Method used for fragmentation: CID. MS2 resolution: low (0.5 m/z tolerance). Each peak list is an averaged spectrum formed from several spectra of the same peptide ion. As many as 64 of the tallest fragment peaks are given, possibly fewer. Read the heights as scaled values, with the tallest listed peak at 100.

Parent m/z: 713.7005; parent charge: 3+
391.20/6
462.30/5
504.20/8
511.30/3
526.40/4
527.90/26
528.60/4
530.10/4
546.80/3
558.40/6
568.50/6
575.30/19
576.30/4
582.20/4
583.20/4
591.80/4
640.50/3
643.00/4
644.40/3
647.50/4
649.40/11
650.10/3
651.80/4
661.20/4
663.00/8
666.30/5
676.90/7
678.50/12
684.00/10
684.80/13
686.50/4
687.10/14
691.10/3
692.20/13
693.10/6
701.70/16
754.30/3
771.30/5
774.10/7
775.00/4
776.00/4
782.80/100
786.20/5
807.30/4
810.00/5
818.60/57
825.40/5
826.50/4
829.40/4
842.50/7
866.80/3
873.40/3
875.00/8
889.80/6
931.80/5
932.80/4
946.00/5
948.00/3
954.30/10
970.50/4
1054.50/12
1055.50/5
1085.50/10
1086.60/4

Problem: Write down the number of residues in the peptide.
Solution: 18 residues in total.

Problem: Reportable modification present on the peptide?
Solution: No.

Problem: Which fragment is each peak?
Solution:
ion	m/z
y5	666.30
y6	829.40
y8	1054.50
y8++	527.90
y10++	649.40
y11++	684.80
y13++	782.80
y14++	818.60
y15++	875.00
b3	391.20
b4	504.20
b5	575.30
b8	842.50
b10	1085.50
b8-NH3	825.40
b5 isotope	576.30
y8 isotope	1055.50
b10 isotope	1086.60

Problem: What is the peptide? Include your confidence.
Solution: YNLIAPVADQPQYNYLTR
Match probability: 0.99
Alternative assignments: none close

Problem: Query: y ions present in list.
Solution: y5, y6, y8, y10, y11, y13, y14 and y15.

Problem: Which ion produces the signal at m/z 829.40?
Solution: The peak at m/z 829.40 comes from y6, that is, the last 6 residues (YNYLTR), charge 1+.

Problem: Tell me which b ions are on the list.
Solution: b3, b4, b5, b8 and b10.

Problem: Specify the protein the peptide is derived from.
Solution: Putative voltage-gated potassium channel subunit beta (SPCC965.06, O59826), residues 184 to 201.